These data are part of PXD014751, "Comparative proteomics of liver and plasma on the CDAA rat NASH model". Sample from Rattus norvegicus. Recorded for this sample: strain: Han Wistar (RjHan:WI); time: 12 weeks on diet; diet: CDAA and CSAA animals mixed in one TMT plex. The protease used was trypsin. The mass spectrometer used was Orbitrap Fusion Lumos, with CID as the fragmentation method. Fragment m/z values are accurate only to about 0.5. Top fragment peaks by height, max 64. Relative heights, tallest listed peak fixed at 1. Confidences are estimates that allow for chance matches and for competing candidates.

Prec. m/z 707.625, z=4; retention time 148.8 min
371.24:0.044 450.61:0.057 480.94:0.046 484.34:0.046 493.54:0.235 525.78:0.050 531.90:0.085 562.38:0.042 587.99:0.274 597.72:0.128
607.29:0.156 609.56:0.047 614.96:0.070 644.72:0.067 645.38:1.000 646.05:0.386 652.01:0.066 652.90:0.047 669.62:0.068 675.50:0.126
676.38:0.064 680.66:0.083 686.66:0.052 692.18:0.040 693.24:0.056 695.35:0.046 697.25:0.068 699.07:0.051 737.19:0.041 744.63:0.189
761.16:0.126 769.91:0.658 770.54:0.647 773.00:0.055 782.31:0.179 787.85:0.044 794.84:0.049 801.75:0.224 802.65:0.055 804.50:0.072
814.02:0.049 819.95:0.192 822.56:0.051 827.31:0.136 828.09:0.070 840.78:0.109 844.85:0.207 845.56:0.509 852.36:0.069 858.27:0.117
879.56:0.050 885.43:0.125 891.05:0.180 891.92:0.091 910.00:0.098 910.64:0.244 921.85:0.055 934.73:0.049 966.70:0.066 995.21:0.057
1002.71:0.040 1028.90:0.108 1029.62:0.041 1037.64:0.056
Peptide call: [TMT6plex]-AFNIERVDDERSEASGPQLLPVR
How sure: firm
Alternative assignments: none
Cleavages seen: 10 of 22 | Species: Rattus norvegicus | Stretches of unproven order: A1-N3, E5-D8, E10-E13, A14-S15, P17-Q18, P21-R23
Peaks accounted for:
  645.38 b9(2+)
  769.91 y14(2+)
  587.99 b8(2+)
  819.95 b20(3+)
  744.63 b18(3+)
  782.31 b19(3+)
  827.31 y15(2+)
  675.50 b4
  761.16 y14-H2O(2+)
  885.43 y16(2+) or b22(3+)
  676.38 b4 isotope
  1037.64 y10
  822.56 y7
  879.56 y8
  484.34 y4
  371.24 y3
  562.38 b3